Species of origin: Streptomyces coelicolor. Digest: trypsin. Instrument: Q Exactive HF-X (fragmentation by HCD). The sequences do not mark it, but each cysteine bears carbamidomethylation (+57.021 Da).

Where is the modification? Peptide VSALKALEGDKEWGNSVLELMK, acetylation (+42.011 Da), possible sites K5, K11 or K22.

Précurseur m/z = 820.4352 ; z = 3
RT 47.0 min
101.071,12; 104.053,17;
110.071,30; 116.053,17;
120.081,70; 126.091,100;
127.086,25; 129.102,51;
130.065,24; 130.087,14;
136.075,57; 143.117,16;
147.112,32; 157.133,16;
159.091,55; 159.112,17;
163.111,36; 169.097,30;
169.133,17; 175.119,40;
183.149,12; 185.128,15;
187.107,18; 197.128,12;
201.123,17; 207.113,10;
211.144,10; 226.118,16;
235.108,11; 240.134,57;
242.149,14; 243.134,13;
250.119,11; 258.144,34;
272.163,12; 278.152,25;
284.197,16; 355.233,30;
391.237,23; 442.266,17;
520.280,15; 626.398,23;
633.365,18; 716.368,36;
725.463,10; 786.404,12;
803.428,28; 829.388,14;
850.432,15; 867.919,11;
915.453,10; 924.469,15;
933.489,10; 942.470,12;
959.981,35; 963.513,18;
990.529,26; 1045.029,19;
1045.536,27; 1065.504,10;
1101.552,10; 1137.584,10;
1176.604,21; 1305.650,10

y_15^2 at 867.919, y_16^2 at 924.469 and y_17^2 at 959.981 will fit K5 but will not fit K11. Fits K5, not K22: y_1 at 147.112, y_17^2 at 959.981 and y_9 at 990.529. Answer: K5 (VSALK[+42.0106]ALEGDKEWGNSVLELMK).

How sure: very strong
What each peak is: y_1 = 147.112, y_2 = 278.152, y_3 = 391.237, y_4 = 520.280, y_5 = 633.365, y_9 = 990.529, y_10 = 1176.604, y_11 = 1305.650, y_15^2 = 867.919, y_16^2 = 924.469, y_17^2 = 959.981, y_18^2 = 1045.029, b_2 = 187.107, b_3 = 258.144, b_7 = 725.463, y_1-H2O = 129.102, y_1-NH3 = 130.087, y_16-H2O^2 = 915.453, b_2-H2O = 169.097, b_3-H2O = 240.134, a_2 = 159.112, internal ALK[+42.0106] = 355.233, internal SALK[+42.0106] = 442.266, imm. M = 104.053, imm. K(ac)-NH3 = 126.091, imm. K(ac) = 143.117, imm. W = 159.091, y_18^2+i = 1045.536